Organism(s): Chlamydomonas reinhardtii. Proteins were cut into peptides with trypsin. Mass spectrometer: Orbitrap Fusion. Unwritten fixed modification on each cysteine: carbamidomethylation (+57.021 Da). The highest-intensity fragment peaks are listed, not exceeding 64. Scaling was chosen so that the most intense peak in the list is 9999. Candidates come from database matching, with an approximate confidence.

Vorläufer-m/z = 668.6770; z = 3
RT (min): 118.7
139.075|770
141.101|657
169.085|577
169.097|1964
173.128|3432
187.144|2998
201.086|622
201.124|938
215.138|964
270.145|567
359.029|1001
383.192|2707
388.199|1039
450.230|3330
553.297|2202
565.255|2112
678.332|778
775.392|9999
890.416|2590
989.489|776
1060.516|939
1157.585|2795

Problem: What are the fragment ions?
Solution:
141.101 int PA-CO
169.097 int PA
173.128 a2
201.086 int AE
201.124 b2
383.192 b4-H2O
388.199 y7++
450.230 y4
553.297 b6-H2O
565.255 y5
678.332 y6
775.392 y7
890.416 y8
989.489 y9
1060.516 y10
1157.585 y11

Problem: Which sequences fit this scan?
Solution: SIAELGIYPAVDPLDSTSR (probable, 90%)

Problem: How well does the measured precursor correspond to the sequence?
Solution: -6.0 ppm, based on a calculated m/z of 668.6810.

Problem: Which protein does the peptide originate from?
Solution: ATP synthase subunit beta, mitochondrial (ATP2, P38482), residues 367 to 385.

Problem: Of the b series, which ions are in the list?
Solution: b2.